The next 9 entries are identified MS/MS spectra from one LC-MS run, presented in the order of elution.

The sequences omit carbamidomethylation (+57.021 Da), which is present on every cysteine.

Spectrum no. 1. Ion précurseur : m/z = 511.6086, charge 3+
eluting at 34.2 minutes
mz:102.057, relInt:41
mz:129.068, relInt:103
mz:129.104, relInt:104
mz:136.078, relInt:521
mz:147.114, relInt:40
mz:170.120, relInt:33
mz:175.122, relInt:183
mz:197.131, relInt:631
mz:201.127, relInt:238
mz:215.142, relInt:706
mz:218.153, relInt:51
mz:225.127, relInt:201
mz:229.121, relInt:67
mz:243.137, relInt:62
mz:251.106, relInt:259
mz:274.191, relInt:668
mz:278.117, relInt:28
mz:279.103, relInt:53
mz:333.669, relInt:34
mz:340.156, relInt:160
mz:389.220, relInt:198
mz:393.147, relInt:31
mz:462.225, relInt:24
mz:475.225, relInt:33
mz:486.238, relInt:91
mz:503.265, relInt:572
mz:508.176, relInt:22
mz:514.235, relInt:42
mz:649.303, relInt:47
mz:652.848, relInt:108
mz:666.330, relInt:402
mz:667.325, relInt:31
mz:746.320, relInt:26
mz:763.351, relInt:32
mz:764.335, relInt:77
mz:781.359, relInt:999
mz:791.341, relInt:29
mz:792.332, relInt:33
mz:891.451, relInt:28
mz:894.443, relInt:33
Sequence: DLADKVSDKVDEAK
Match probability: 0.90
Competing matches: none found
PTMs: none
Bonds covered: 5 of 13
Protein match: General stress protein (CNY62_10235, A0A1D2JXD2)
Protein positions: 142-155
Neutral mass: 1531.804 Da
Annotation: 147.114 is y1+, 218.153 is y2+, 462.225 is y4+, 891.451 is y8+, 652.848 is y12++, 229.121 is b2+, 129.104 is y1-H2O+, 201.127 is a2+, 102.057 is imm E

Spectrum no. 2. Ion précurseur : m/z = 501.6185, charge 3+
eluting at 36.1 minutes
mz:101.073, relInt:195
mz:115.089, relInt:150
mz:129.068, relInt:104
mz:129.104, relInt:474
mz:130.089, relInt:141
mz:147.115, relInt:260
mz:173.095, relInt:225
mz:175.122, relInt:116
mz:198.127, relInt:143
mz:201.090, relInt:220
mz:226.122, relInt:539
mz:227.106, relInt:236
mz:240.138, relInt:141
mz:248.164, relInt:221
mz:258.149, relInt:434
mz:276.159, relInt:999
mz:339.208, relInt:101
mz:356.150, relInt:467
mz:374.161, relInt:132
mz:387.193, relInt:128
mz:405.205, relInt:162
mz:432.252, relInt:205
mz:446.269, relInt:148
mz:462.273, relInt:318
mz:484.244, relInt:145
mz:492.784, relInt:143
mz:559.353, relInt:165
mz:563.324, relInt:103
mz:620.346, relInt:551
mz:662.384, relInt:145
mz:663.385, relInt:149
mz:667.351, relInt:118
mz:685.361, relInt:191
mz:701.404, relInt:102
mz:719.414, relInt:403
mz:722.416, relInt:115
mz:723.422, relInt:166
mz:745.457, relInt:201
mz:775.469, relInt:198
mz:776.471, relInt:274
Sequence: ELKENAVVGTSSLR
Match probability: 0.90
Competing matches: none found
PTMs: none
Bonds covered: 6 of 13
Protein match: Porphobilinogen deaminase (hemC, A0A1D2LKC4)
Protein positions: 117-130
Neutral mass: 1501.834 Da
Annotation: 175.122 is y1+, 462.273 is y4+, 563.324 is y5+, 620.346 is y6+, 719.414 is y7+, 685.361 is b6+, 701.404 is y7-H2O+, 667.351 is b6-H2O+, 240.138 is internal VGT-H2O, 258.149 is internal VGT

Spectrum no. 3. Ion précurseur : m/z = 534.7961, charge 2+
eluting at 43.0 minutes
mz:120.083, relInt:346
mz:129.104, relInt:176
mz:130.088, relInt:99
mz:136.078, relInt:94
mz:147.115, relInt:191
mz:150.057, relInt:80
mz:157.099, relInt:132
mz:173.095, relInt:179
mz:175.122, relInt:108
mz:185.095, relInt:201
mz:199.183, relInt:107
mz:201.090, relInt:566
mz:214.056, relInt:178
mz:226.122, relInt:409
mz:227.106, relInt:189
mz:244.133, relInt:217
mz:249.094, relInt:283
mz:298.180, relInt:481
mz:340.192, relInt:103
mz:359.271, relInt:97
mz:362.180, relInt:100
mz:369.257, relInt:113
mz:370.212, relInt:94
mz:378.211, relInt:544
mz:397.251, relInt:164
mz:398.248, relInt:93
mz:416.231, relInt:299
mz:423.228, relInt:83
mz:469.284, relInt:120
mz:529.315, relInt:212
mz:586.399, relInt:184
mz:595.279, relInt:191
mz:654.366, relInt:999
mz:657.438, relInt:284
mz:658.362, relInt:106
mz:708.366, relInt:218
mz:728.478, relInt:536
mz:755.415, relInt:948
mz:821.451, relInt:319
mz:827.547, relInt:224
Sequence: AEIPELPGSR
Match probability: 0.99
Competing matches: none found
PTMs: none
Bonds covered: 6 of 9
Protein match: Aspartyl/glutamyl-tRNA(Asn/Gln) amidotransferase subunit B (gatB, A0A1D2LXJ6)
Protein positions: 291-300
Neutral mass: 1067.578 Da
Annotation: 175.122 is y1+, 416.231 is y4+, 529.315 is y5+, 658.362 is y6+, 755.415 is y7+, 378.211 is y7++, 201.090 is b2+, 173.095 is a2+, 340.192 is internal EIP
Likely also present: TM[Oxidation]IIGDFEK/2 at m/z 535.27, with 147.115 is y1+, 249.094 is b2+, 362.180 is b3+, 423.228 is y3+, 595.279 is y5+, 708.366 is y6+, 821.451 is y7+

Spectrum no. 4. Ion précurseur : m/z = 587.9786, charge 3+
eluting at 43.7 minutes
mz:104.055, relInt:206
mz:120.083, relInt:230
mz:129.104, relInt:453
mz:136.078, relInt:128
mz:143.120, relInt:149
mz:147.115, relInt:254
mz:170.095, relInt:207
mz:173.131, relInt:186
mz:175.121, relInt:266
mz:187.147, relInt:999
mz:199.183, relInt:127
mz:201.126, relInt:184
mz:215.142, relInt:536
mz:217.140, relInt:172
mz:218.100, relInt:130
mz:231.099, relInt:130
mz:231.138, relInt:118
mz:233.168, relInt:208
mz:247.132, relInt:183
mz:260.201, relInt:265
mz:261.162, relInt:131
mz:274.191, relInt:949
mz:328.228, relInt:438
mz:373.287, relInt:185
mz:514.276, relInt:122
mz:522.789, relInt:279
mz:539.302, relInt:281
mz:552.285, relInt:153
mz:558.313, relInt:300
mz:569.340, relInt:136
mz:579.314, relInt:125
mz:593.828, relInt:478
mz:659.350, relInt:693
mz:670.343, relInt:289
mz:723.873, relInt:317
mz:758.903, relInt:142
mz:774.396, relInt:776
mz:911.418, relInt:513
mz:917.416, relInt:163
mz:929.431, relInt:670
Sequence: TLTEMAAPSGFERPVR
Match probability: 0.90
Competing matches: none found
PTMs: none
Bonds covered: 8 of 15
Neutral mass: 1760.914 Da
Annotation: 175.121 is y1+, 274.191 is y2+, 522.789 is y9++, 558.313 is y10++, 593.828 is y11++, 659.350 is y12++, 723.873 is y13++, 774.396 is y14++, 215.142 is b2+, 514.276 is y9-NH3++, 187.147 is a2+, 231.099 is internal TE, 104.055 is imm M, 120.083 is imm F

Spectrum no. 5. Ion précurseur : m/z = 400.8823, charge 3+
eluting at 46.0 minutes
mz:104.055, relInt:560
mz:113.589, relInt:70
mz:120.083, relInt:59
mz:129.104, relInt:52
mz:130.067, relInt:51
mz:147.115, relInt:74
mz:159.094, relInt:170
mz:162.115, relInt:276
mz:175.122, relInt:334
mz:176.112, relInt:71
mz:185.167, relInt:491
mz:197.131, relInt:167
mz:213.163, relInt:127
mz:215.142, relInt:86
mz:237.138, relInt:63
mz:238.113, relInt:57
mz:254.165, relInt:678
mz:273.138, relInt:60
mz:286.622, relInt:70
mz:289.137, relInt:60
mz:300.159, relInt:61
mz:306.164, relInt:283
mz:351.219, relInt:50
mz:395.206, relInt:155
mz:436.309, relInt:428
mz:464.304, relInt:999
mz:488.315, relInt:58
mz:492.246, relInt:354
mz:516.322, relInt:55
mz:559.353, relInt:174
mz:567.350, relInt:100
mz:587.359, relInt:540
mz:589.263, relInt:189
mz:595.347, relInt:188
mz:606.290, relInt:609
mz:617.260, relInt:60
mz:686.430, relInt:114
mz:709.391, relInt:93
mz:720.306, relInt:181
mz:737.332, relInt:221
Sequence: RPPLMNWMR
Match probability: 0.99
Competing matches: none found
PTMs: none
Bonds covered: 7 of 8
Protein match: Potassium-dependent GTPase involved in ribosome 30S assembly (yqeH, A0A1D2KYZ3)
Protein positions: 116-124
Neutral mass: 1199.625 Da
Annotation: 175.122 is y1+, 306.164 is y2+, 492.246 is y3+, 606.290 is y4+, 737.332 is y5+, 254.165 is b2+, 351.219 is b3+, 176.112 is b3++, 464.304 is b4+, 595.347 is b5+, 709.391 is b6+, 289.137 is y2-NH3+, 238.113 is y3-NH3++, 589.263 is y4-NH3+, 720.306 is y5-NH3+, 237.138 is b2-NH3+, 436.309 is a4+, 567.350 is a5+, 395.206 is p-NH3+++, 104.055 is imm M, 159.094 is imm W

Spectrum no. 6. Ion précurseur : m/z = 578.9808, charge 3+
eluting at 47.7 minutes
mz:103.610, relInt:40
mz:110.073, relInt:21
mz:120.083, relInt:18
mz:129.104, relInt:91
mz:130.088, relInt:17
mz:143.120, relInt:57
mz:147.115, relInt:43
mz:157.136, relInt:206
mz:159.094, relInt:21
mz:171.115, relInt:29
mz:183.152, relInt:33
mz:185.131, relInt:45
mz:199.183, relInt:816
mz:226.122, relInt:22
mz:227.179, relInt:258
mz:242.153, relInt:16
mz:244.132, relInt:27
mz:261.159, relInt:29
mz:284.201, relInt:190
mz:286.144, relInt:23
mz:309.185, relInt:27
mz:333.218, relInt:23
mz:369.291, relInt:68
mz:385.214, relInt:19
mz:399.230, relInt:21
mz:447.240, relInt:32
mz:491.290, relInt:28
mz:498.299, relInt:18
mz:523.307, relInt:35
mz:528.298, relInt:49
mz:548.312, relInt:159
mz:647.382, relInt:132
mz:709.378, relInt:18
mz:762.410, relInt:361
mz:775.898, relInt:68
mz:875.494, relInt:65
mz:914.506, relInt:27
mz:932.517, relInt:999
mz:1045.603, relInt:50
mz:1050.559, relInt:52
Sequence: AIGAEDKPMIYVWNK
Match probability: 0.90
Competing matches: none found
PTMs: none
Bonds covered: 7 of 14
Protein match: GTPase HflX (hflX, A0A2X0R3B1)
Protein positions: 309-323
Neutral mass: 1733.921 Da
Annotation: 147.115 is y1+, 261.159 is y2+, 447.240 is y3+, 709.378 is y5+, 1050.559 is y8+, 775.898 is y13++, 185.131 is b2+, 242.153 is b3+, 129.104 is y1-H2O+, 130.088 is y1-NH3+, 244.132 is y2-NH3+, 528.298 is y4-H2O+, 157.136 is a2+, 159.094 is imm W
Likely also present: LIGIDVGGTSVK/2 at m/z 579.85, with 227.179 is b2+, 284.201 is b3+, 333.218 is y3+, 491.290 is y5+, 548.312 is y6+, 647.382 is y7+, 762.410 is y8+, 875.494 is y9+, 932.517 is y10+, 1045.603 is y11+

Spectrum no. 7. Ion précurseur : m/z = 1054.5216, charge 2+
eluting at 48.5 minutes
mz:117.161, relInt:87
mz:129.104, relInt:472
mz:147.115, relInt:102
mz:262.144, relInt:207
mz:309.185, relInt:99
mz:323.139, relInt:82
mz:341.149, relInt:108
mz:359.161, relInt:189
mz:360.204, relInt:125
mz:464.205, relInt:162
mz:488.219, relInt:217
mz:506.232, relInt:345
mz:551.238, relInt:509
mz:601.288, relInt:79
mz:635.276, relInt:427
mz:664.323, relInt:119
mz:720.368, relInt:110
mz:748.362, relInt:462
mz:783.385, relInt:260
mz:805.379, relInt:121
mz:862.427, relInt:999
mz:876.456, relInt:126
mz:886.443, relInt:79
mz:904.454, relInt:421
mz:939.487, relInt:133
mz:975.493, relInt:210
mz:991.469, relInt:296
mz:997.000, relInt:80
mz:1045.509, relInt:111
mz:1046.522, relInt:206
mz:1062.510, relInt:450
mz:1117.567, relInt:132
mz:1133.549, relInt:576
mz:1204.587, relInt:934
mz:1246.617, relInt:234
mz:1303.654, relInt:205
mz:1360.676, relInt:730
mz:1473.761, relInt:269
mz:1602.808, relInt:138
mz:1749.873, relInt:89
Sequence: DDKFELGVAAAEPTISSDDK
Match probability: 0.99
Competing matches: none found
PTMs: none
Bonds covered: 17 of 19
Protein match: Peptide ABC transporter substrate-binding protein (oppA, A0A1D2KMJ9)
Protein positions: 79-98
Neutral mass: 2107.029 Da
Annotation: 147.115 is y1+, 262.144 is y2+, 464.205 is y4+, 551.238 is y5+, 664.323 is y6+, 862.427 is y8+, 991.469 is y9+, 1062.510 is y10+, 1133.549 is y11+, 1204.587 is y12+, 1303.654 is y13+, 1360.676 is y14+, 1473.761 is y15+, 1602.808 is y16+, 1749.873 is y17+, 939.487 is y18++, 997.000 is y19++, 359.161 is b3+, 506.232 is b4+, 635.276 is b5+, 748.362 is b6+, 805.379 is b7+, 904.454 is b8+, 975.493 is b9+, 1046.522 is b10+, 1117.567 is b11+, 1246.617 is b12+, 129.104 is y1-H2O+, 341.149 is b3-H2O+, 488.219 is b4-H2O+, 886.443 is b8-H2O+, 720.368 is a6+, 876.456 is a8+, 1045.509 is p-H2O++, 601.288 is internal PTISSD

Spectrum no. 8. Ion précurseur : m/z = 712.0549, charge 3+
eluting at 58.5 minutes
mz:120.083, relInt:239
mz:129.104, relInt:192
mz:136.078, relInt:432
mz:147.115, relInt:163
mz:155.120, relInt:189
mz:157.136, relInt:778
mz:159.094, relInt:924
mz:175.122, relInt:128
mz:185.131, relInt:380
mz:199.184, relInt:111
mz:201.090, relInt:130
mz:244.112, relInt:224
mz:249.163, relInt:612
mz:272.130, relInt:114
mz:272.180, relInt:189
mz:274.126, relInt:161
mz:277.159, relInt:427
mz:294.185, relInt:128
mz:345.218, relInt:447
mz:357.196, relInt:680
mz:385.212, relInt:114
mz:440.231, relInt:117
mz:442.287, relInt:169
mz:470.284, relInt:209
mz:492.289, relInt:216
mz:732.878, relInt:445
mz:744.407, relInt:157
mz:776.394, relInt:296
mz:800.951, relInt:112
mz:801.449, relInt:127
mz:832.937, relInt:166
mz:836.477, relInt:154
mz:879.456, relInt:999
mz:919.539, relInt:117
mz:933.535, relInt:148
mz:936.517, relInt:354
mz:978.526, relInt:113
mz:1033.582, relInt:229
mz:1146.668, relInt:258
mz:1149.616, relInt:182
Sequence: IGWIISPIEM[Oxidation]VPELNNHR
Match probability: 0.90
Competing matches: none found
PTMs: oxidation on M10
Bonds covered: 7 of 17
Neutral mass: 2133.143 Da
Annotation: 175.122 is y1+, 879.456 is y7+, 440.231 is y7++, 978.526 is y8+, 732.878 is y12++, 776.394 is y13++, 832.937 is y14++, 357.196 is b3+, 470.284 is b4+, 442.287 is a4+, 159.094 is imm W

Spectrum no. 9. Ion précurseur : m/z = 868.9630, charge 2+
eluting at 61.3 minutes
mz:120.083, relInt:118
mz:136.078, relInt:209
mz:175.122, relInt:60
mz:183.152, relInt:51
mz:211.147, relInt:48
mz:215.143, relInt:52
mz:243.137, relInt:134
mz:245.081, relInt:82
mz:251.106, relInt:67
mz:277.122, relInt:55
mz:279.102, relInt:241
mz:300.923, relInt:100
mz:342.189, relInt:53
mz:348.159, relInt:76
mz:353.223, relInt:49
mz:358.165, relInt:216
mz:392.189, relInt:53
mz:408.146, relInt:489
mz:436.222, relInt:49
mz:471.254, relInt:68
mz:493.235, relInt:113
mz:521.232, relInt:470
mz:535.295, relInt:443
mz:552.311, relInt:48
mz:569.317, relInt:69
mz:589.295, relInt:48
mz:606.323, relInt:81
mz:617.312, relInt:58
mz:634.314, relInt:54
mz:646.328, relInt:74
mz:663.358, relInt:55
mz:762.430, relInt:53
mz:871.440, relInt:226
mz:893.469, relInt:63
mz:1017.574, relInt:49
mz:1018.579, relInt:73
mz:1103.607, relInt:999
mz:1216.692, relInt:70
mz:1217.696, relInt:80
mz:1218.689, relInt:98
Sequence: YDELIPLMVQPGSFK
Match probability: 0.99
Competing matches: none found
PTMs: none
Bonds covered: 8 of 14
Protein match: Uncharacterized protein (CNY62_00430, A0A1D2L5Z1)
Protein positions: 144-158
Neutral mass: 1735.911 Da
Annotation: 535.295 is y5+, 663.358 is y6+, 762.430 is y7+, 893.469 is y8+, 1103.607 is y10+, 552.311 is y10++, 1216.692 is y11+, 279.102 is b2+, 408.146 is b3+, 521.232 is b4+, 634.314 is b5+, 646.328 is y6-NH3+, 251.106 is a2+, 493.235 is a4+, 606.323 is a5+, 183.152 is internal IP-CO, 211.147 is internal IP, 215.143 is internal EL-CO, 243.137 is internal EL, 245.081 is internal DE, 342.189 is internal PLM, 358.165 is internal DEL, 471.254 is internal DELI, 569.317 is internal PLMVQ, 120.083 is imm F, 136.078 is imm Y, 1217.696 is y11+ iso1, 1218.689 is y11+ iso2

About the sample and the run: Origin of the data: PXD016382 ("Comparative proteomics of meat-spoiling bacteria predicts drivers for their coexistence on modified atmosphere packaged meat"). Sample details: material: bacterial cells; medium: meat simulation medium; time: exponential growth phase. The peptides come from proteins digested with trypsin. Instrument: Q Exactive HF-X (fragmentation by HCD).